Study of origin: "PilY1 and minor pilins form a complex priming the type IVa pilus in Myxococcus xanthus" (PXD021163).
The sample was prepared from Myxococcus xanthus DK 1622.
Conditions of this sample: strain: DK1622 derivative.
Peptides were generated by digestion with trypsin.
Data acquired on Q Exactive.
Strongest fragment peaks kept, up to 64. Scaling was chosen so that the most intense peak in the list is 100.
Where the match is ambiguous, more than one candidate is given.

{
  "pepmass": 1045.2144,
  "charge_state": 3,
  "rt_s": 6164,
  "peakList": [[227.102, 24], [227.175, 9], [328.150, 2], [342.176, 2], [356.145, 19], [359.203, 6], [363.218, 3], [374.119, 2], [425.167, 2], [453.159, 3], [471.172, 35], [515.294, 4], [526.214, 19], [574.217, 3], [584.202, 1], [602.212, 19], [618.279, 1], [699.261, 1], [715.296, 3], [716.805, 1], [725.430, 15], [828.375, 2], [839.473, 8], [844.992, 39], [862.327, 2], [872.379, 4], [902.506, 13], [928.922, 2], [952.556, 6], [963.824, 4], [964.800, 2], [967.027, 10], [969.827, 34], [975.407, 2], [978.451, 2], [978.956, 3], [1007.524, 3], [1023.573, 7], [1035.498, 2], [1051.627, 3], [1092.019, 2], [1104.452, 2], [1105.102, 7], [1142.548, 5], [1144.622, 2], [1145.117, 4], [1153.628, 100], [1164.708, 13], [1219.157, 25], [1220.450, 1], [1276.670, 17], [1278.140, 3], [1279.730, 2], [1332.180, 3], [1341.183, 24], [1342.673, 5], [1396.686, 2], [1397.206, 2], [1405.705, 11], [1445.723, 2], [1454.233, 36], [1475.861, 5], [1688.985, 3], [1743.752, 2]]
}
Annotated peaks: y21^2 at 1153.628, y16^2 at 844.992, y26^2 at 1454.233, PEED internal at 471.172, y26^3 at 969.827, y22^2 at 1219.157, PE internal at 227.102, y24^2 at 1341.183, PEEDM internal at 602.212, PEE internal at 356.145, y23^2 at 1276.670, y7 at 725.430, y17^2 at 902.506, y11 at 1164.708, y25^2 at 1405.705, y18^2 at 967.027, b2 at 227.175, y8 at 839.473, y19^2 at 1023.573, y20^2 at 1105.102, y9 at 952.556, y3 at 359.203, y14 at 1475.861, y21-17^2 at 1145.117, y5 at 515.294, y16 at 1688.985, y10 at 1051.627, y7^2 at 363.218, y24-18^2 at 1332.180, y27^3 at 1007.524, y26-17^2 at 1445.723, y3-17 at 342.176, y21-18^2 at 1144.622, y12 at 1279.730, EED internal at 374.119, b7 at 828.375, PYLED internal at 618.279, PEEDMP internal at 699.261
Ranking:
1. ILPEEDMPYLEDGRPVDIVLNPLGVPSR: 0.99
PTMs: none
Chemical formula: C140H225N35O44S
Intensity explained: 87%
Cleavages seen: 21 of 27
Protein match: DNA-directed RNA polymerase subunit beta (rpoB, Q1D7U3)
Neutral mass: 3132.621 Da